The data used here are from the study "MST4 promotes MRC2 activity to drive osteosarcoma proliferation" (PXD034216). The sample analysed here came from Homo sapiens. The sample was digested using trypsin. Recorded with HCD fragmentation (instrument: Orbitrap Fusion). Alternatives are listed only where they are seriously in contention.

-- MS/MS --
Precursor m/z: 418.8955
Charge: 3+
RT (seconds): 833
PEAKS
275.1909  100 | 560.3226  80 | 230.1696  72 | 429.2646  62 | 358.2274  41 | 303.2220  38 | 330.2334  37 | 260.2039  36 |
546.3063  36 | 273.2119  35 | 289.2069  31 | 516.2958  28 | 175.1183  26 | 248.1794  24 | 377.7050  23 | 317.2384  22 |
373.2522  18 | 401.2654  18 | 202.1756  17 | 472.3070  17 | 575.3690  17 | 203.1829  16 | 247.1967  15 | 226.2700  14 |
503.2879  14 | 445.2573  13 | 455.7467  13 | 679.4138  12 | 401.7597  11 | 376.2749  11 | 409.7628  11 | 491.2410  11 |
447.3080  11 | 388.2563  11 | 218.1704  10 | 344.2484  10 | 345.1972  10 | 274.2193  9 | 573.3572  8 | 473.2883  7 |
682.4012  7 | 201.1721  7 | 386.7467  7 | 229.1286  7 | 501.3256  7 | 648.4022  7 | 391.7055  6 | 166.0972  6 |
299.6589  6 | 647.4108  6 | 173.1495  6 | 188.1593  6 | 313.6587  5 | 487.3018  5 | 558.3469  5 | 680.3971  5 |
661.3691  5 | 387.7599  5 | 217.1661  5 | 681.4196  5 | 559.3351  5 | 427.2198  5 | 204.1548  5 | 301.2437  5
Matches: not identified
Observed mass: 1253.665 Da